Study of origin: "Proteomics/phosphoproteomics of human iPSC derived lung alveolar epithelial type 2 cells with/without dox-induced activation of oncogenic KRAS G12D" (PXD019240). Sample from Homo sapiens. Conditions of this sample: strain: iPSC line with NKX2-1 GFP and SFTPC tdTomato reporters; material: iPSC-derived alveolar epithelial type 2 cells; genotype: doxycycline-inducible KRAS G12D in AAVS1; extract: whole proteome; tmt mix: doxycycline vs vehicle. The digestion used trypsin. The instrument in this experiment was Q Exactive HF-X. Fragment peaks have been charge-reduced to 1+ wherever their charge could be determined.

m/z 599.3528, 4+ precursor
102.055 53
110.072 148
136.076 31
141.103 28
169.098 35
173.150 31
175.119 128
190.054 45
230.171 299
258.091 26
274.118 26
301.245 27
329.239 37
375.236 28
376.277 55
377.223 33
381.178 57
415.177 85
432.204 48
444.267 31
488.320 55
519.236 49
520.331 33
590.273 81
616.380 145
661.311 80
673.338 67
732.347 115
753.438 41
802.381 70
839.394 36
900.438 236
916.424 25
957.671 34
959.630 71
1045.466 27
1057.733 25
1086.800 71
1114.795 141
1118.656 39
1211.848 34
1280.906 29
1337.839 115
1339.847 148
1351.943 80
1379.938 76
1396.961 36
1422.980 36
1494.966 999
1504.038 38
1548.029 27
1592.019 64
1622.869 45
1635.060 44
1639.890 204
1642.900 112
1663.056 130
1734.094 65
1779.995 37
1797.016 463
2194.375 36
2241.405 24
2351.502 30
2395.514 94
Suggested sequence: [TMT6plex]-VK[TMT6plex]AK[TMT6plex]PPADPAAAASPC[Carbamidomethyl]R
Est. probability: 0.99
Modifications: a TMT 6/10/11-plex tag on the N-terminus, a TMT 6/10/11-plex tag on K2, a TMT 6/10/11-plex tag on K4 and carbamidomethylation on C16
Chemical formula: C97[13C]12H183N26[15N]3O28S
Calculated monoisotopic mass: 2393.3822 Da
Precursor error: -0.0 ppm
Fragment ions: 1494.97 b8+, 230.17 tag ion, 900.44 y9+, 1114.80 b4+, 1663.06 b10+, 175.12 y1+, 732.35 y7+, 415.18 y3-NH3+, 590.27 y5+, 661.31 y6+, 1351.94 a7+, 1379.94 b7+, 1086.80 a4+, 1734.09 b11+, 1592.02 b9+, 381.18 internal PPAD, 519.24 y4+, 432.20 y3+, 1635.06 a10+, 329.24 b1+, 169.10 internal PA, 1211.85 b5+, 141.10 internal PA-CO, 301.25 a1+, 258.09 internal PC[Carbamidomethyl]